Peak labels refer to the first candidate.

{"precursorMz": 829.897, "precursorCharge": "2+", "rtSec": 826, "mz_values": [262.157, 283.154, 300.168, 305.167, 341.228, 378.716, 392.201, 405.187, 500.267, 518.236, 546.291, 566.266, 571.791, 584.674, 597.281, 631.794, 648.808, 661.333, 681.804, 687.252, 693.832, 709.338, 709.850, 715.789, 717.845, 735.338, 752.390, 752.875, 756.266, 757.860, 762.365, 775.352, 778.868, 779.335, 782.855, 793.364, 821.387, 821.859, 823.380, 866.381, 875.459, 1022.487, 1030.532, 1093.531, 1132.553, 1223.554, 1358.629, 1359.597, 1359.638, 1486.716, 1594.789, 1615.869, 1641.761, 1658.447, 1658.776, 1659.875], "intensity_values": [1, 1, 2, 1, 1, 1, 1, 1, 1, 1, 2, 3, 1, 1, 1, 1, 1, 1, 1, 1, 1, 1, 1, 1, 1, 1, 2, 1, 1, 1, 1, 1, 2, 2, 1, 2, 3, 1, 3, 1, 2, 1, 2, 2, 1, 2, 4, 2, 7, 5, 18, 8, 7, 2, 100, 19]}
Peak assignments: y4 (546.291), y6 (762.365), y7 (875.459), y8 (1022.487), y9 (1093.531), y11 (1359.638), b2 (300.168), b4 (566.266), precursor-NH3(2+) (821.387)
Best match: (cam)-NKHEAM(ox)ITDLEER
Match probability: 0.20
Runners-up: NK(cam)HEAM(ox)ITDLEER - 0.15; none of these - 0.65
These differ only in where the modification sits.
Neutral mass: 1657.779 Da

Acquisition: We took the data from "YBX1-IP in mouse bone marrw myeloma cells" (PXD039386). The sample is from Mus musculus. Recorded for this sample: material: bone marrow myeloma cells; treatment: immunoprecipitation with anti-YBX1 antibody; extract: YBX1 immunoprecipitate, in-gel trypsin digest. Enzymatic digestion was performed using trypsin. Mass spectrometer Q Exactive HF, fragmentation CID.